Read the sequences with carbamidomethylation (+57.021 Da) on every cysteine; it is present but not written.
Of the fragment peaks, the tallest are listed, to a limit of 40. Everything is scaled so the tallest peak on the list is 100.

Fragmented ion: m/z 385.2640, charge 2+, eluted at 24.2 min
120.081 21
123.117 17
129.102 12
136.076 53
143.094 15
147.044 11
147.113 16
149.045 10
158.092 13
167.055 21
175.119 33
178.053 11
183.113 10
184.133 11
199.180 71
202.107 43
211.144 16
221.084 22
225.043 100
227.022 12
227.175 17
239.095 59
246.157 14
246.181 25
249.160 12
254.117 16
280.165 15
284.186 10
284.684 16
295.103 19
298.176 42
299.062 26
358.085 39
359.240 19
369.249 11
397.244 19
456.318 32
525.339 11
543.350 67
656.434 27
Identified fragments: y1-H2O at 129.102 | y1 at 147.113 | a2 at 199.180 | b2 at 227.175 | y2 at 246.181 | internal-LSP-H2O at 280.165 | internal-LSP at 298.176 | internal-SPLV at 397.244 | y4 at 456.318 | y5-H2O at 525.339 | y5 at 543.350 | y6 at 656.434
Top hit: LLSPLVK - 35%; or ILSPLVK - 35%; or LIPSLVK - 30%
Measured neutral mass: 768.513 Da

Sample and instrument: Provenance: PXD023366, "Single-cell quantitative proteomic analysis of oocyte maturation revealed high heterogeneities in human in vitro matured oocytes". The sample originates from Homo sapiens. The sample: material: oocyte (single cell); time: germinal vesicle stage; treatment: none (immature). Protein cleavage by trypsin. The instrument was Q Exactive HF, and the fragmentation method was HCD.